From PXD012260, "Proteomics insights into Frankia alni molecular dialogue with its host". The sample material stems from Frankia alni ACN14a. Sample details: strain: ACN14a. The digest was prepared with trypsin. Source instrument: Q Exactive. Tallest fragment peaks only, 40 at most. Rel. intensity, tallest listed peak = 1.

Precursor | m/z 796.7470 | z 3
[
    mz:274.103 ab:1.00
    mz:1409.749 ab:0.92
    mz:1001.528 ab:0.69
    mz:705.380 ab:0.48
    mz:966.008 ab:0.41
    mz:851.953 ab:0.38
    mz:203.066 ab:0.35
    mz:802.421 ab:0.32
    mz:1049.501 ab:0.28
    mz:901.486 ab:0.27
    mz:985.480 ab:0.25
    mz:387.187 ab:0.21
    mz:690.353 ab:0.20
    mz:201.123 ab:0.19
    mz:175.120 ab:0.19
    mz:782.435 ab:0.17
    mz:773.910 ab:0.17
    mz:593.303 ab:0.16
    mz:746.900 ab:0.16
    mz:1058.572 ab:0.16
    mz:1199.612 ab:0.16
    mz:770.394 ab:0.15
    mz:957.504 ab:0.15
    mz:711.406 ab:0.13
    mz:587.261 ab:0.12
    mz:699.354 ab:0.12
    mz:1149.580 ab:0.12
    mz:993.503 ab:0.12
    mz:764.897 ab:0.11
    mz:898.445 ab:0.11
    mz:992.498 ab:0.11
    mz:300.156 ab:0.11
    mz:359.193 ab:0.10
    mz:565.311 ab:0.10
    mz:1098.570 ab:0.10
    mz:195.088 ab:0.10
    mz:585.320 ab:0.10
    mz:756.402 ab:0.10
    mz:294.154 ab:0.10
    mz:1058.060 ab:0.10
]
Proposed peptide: SDALAEVVGHPLTLSQANHSVSR 0.99
PTMs: none | Formula: C101H166N32O35 | Calculated monoisotopic mass: 2387.2193 Da | Bonds covered: 16 of 22 | Protein match: dTDP-4-dehydrorhamnose 3,5-epimerase (dTDP-4-keto-6-deoxyglucose 3,5-epimerase) (dTDP-L-rhamnose synthetase) (rfbC, Q0RD59) | Residues: 32-54
Assignments:
* 175.120 = y1
* 195.088 = int. GH
* 201.123 = int. LS
* 203.066 = b2
* 274.103 = b3
* 294.154 = int. VGH
* 300.156 = int. DAL
* 359.193 = a4
* 387.187 = b4
* 587.261 = b6
* 699.354 = y6
* 705.380 = y13++
* 764.897 = y14-H2O++
* 770.394 = y7
* 773.910 = y14++
* 802.421 = y15++
* 851.953 = y16++
* 898.445 = y8
* 901.486 = y17++
* 957.504 = y18-NH3++
* 966.008 = y18++
* 985.480 = y9
* 1001.528 = y19++
* 1058.060 = y20++
* 1098.570 = y10
* 1199.612 = y11
* 1409.749 = y13